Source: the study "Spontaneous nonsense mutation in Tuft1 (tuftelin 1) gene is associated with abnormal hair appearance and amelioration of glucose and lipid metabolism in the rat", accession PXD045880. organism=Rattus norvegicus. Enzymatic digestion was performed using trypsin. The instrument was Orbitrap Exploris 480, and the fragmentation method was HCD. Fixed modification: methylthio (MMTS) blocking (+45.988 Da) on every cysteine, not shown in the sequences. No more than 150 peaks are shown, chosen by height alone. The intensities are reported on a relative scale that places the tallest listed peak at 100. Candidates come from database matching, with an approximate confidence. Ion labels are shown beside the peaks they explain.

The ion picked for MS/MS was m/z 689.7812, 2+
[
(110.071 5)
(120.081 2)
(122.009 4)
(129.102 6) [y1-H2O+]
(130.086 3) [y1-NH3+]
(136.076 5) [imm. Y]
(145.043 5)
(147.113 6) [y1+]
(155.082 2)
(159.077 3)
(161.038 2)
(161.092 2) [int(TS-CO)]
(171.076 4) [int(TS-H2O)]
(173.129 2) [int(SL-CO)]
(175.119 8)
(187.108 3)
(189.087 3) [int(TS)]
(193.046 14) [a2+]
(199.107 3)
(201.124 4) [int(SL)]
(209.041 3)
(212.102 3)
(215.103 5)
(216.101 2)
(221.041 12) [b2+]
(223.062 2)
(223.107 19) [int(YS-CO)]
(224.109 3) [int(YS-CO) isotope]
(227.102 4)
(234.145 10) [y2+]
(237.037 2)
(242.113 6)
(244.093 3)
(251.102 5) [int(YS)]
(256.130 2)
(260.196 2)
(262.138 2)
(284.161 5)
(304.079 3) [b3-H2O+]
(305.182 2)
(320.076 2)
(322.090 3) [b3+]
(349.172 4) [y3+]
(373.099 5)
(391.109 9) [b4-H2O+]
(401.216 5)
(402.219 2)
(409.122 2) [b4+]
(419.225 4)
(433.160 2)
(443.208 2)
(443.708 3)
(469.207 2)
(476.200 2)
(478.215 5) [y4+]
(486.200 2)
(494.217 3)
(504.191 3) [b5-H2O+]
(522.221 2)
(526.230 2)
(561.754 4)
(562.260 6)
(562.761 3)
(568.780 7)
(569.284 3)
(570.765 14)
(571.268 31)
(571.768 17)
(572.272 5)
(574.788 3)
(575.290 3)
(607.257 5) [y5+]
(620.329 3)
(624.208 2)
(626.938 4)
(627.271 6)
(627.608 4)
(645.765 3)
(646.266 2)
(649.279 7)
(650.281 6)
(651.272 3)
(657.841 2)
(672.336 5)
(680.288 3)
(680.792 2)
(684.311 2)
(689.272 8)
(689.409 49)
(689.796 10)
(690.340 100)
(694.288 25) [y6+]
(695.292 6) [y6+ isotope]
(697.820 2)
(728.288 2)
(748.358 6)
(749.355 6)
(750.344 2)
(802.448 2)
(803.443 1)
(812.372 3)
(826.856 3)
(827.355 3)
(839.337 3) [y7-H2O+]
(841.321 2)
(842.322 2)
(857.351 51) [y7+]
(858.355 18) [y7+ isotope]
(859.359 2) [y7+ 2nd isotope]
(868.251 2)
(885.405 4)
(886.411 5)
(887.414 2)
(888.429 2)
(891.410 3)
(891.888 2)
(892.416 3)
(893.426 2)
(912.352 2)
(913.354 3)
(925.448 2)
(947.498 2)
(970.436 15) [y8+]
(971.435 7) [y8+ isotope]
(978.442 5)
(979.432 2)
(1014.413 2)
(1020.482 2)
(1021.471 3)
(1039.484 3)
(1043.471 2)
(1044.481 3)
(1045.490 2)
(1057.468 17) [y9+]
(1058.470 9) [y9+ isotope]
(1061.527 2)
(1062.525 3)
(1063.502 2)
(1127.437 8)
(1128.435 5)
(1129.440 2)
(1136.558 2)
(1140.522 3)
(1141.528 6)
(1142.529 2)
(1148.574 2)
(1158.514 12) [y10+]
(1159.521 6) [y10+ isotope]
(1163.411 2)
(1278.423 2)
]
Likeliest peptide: ACTSLYSEEDSK
Estimated probability: 99%
Alternative assignments: nothing close
Modified residues: only the fixed ones
Molecular formula: C55H87N13O24S2
Calculated mass: 1377.5428 Da
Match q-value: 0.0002